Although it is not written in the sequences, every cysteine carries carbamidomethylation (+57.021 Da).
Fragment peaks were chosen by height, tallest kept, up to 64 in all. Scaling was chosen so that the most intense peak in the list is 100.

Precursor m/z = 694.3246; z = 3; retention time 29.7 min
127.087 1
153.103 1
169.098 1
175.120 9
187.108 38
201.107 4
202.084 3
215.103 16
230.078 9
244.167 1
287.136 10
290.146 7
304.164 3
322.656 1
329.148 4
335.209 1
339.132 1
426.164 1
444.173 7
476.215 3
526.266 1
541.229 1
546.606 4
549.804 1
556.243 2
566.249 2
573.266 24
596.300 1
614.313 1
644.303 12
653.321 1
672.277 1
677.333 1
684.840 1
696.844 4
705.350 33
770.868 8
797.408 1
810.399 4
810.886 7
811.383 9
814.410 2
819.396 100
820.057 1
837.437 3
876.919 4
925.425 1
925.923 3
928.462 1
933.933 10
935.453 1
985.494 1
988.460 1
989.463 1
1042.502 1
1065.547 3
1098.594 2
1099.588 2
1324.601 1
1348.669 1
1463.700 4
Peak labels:
175.12,y1 +R
290.15,y2 +D
476.22,y4 +GE
573.27,y5 +P
287.14,y5(2+)
644.30,y6 +A
322.66,y6(2+)
814.41,y8 +GL
928.46,y9 +N
1042.50,y11 +GG
705.35,y14(2+) +PNR
770.87,y15(2+) +M
819.40,y16(2+) +P
876.92,y17(2+) +D
933.93,y18(2+) +N
215.10,b2 +DV
329.15,b3 +N
444.17,b4 +D
541.23,b5 +P
672.28,b6 +M
1324.60,b13
556.24,y5-17
696.84,y14-17(2+)
810.40,y16-18(2+)
810.89,y16-17(2+)
925.43,y18-17(2+)
426.16,b4-18
187.11,a2
169.10,internal AP
202.08,internal ND-28
230.08,internal ND
596.30,internal PMPNR
653.32,internal PMPNRG
811.38,y16-17(2+) iso1
Proposed sequence: DVNDPMPNRGGNGLAPGEDR
Est. probability: 0.99
Lower-ranked matches: n/a
PTMs: none | Formula: C83H133N29O32S | Calculated monoisotopic mass: 2079.9392 Da | Organism: Homo sapiens | Precursor neutral mass: 2079.952 Da

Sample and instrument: Origin (species): Homo sapiens. The peptides result from digestion with trypsin. The technique used to fragment the peptides was HCD.